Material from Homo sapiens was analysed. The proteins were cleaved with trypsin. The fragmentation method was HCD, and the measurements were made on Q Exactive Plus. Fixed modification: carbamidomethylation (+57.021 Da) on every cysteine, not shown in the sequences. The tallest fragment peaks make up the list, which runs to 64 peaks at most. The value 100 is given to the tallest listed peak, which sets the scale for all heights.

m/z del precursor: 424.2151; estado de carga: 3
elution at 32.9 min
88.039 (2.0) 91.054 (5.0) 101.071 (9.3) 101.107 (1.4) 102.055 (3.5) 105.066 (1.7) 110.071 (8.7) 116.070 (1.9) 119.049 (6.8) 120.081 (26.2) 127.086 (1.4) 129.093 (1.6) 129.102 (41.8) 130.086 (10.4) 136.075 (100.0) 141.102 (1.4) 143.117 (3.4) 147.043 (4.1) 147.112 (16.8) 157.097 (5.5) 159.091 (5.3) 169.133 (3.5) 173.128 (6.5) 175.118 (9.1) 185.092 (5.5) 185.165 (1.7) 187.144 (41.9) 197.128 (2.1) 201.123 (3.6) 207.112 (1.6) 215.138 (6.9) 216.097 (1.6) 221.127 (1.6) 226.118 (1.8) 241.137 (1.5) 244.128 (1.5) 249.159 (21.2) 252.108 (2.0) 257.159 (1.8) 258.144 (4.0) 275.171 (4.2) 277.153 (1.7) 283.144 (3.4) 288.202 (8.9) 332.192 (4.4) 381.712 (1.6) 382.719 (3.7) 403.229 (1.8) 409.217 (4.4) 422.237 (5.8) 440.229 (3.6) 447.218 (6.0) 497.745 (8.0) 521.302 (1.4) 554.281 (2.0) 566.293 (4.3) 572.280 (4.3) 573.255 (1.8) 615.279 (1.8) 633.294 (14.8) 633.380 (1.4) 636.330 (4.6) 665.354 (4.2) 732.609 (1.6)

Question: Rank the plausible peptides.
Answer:
- YIDDKDVFQK: 99%

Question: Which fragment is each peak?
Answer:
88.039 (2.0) [immonium D] 91.054 (5.0) [none] 101.071 (9.3) [immonium Q] 101.107 (1.4) [immonium K] 102.055 (3.5) [none] 105.066 (1.7) [none] 110.071 (8.7) [none] 116.070 (1.9) [none] 119.049 (6.8) [none] 120.081 (26.2) [immonium F] 127.086 (1.4) [none] 129.093 (1.6) [none] 129.102 (41.8) [y1-H2O] 130.086 (10.4) [y1-NH3] 136.075 (100.0) [immonium Y] 141.102 (1.4) [none] 143.117 (3.4) [none] 147.043 (4.1) [none] 147.112 (16.8) [y1] 157.097 (5.5) [none] 159.091 (5.3) [none] 169.133 (3.5) [none] 173.128 (6.5) [none] 175.118 (9.1) [none] 185.092 (5.5) [none] 185.165 (1.7) [none] 187.144 (41.9) [none] 197.128 (2.1) [none] 201.123 (3.6) [none] 207.112 (1.6) [none] 215.138 (6.9) [none] 216.097 (1.6) [none] 221.127 (1.6) [none] 226.118 (1.8) [none] 241.137 (1.5) [none] 244.128 (1.5) [DK internal] 249.159 (21.2) [a2] 252.108 (2.0) [none] 257.159 (1.8) [y2-H2O] 258.144 (4.0) [y2-NH3] 275.171 (4.2) [y2] 277.153 (1.7) [b2] 283.144 (3.4) [none] 288.202 (8.9) [none] 332.192 (4.4) [none] 381.712 (1.6) [none] 382.719 (3.7) [y6^2] 403.229 (1.8) [none] 409.217 (4.4) [none] 422.237 (5.8) [y3] 440.229 (3.6) [y7^2] 447.218 (6.0) [none] 497.745 (8.0) [y8^2] 521.302 (1.4) [y4] 554.281 (2.0) [y9^2] 566.293 (4.3) [none] 572.280 (4.3) [none] 573.255 (1.8) [none] 615.279 (1.8) [none] 633.294 (14.8) [none] 633.380 (1.4) [none] 636.330 (4.6) [y5] 665.354 (4.2) [none] 732.609 (1.6) [none]

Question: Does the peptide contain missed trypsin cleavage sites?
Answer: The missed-cleavage count is 1, with no cut after K5.

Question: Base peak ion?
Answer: The signal at m/z 136.075 is annotated immonium Y: the immonium ion of tyrosine.